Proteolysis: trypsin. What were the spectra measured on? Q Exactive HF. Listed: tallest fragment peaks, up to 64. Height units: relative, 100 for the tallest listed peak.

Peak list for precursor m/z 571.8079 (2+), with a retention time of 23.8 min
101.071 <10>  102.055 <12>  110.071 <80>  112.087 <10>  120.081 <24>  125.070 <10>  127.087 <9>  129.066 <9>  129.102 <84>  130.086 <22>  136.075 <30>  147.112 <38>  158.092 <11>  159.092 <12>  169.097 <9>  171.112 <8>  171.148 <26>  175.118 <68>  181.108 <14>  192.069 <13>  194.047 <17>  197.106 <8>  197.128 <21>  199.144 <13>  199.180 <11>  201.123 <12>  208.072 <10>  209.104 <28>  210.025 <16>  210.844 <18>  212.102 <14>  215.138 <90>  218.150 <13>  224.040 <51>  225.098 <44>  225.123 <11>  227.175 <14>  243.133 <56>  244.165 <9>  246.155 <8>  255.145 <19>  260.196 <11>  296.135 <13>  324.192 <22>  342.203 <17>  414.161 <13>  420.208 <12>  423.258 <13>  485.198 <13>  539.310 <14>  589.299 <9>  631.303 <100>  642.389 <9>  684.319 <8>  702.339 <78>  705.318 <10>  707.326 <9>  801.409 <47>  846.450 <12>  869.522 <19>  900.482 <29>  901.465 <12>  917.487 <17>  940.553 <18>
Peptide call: EIVVAPNSDAK
Estimated probability: 99%
Also possible: nothing close
Modified residues: none
Fragment matches: y6 631.303, a2 215.138, y1-18 129.102, y7 702.339, b2 243.133, y8 801.409, y1 147.112, y9 900.482, y1-17 130.086, b3-18 324.192, b3 342.203, b4-18 423.258, int. PNSD 414.161, y2 218.150, int. PNSDA 485.198, y2-17 201.123, a1 102.055, y4 420.208, b2-18 225.123